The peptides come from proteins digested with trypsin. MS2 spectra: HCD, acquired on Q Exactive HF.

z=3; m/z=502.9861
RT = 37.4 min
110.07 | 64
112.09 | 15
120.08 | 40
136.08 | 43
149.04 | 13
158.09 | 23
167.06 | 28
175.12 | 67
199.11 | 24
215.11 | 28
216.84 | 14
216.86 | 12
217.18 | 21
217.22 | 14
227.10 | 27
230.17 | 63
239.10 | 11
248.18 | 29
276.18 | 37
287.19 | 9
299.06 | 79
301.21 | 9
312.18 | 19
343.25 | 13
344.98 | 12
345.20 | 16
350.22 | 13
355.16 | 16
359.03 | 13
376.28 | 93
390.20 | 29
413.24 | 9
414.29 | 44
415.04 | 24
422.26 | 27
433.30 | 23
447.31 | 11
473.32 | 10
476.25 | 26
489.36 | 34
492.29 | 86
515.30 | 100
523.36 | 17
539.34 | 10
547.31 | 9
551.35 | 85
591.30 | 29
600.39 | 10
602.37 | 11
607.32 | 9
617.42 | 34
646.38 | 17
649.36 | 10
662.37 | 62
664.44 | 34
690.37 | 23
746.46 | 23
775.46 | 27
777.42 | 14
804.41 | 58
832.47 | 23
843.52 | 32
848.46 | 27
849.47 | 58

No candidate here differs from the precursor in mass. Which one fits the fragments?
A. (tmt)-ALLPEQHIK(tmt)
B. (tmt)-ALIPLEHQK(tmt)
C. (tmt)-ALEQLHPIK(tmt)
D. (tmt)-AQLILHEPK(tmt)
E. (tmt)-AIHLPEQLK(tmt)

Selected: E, (tmt)-AIHLPEQLK(tmt).

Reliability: confident
Peak annotations:
- 376.28: y(1)
- 489.36: y(2)
- 617.42: y(3)
- 746.46: y(4)
- 843.52: y(5)
- 422.26: y(5)^2+
- 301.21: b(1)
- 414.29: b(2)
- 551.35: b(3)
- 276.18: b(3)^2+
- 664.44: b(4)
- 600.39: y(3)-NH3
- 523.36: a(3)
- 355.16: int. PEQ
- 110.07: imm H
- 230.17: tag ion